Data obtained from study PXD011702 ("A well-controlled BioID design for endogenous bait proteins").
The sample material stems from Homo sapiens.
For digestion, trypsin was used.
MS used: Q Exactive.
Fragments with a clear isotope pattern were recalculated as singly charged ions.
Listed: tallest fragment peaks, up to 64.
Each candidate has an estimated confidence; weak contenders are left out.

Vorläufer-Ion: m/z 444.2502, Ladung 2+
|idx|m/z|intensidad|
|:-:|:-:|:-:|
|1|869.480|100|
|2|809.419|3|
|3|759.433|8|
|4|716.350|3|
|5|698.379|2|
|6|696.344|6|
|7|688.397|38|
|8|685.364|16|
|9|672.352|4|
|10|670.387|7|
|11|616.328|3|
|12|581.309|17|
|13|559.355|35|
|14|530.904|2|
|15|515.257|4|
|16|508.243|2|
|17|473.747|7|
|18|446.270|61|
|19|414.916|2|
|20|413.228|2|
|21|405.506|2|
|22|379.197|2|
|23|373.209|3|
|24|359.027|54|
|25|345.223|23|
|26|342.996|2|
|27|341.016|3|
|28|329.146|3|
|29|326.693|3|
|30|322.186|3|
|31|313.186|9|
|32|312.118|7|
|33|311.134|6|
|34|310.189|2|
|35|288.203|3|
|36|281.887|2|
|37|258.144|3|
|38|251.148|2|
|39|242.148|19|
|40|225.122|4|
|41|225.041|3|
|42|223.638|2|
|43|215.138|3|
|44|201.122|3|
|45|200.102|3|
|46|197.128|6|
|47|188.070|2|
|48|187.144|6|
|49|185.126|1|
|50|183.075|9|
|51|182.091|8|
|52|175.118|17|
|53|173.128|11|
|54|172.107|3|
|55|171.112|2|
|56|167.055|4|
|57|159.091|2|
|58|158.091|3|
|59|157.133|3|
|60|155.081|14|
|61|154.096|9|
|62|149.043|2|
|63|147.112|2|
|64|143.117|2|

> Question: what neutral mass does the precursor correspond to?
886.486 Da, where the mass equals 2 times (m/z − 1.00728).

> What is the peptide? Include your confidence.
1) QAELTGLR (very high, 99%)

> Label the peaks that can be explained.
143.12 -> GL-28 internal, 158.09 -> y1-17, 171.11 -> GL internal, 172.11 -> a2, 175.12 -> y1, 182.09 -> b2-18, 183.08 -> b2-17, 187.14 -> LT-28 internal, 197.13 -> LT-18 internal, 200.10 -> b2, 215.14 -> LT internal, 223.64 -> y4^2, 288.20 -> y2, 311.13 -> b3-18, 312.12 -> b3-17, 329.15 -> b3, 345.22 -> y3, 446.27 -> y4, 559.36 -> y5, 670.39 -> y6-18, 688.40 -> y6, 759.43 -> y7

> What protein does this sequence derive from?
Serine/threonine-protein phosphatase PGAM5, mitochondrial (PGAM5, Q96HS1), residues 127 to 134.

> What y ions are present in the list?
y1, y2, y3, y4, y5, y6 and y7.

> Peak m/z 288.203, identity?
The ion y2 accounts for m/z 288.203: the last 2 residues (LR), charge 1+.

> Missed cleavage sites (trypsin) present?
There are none.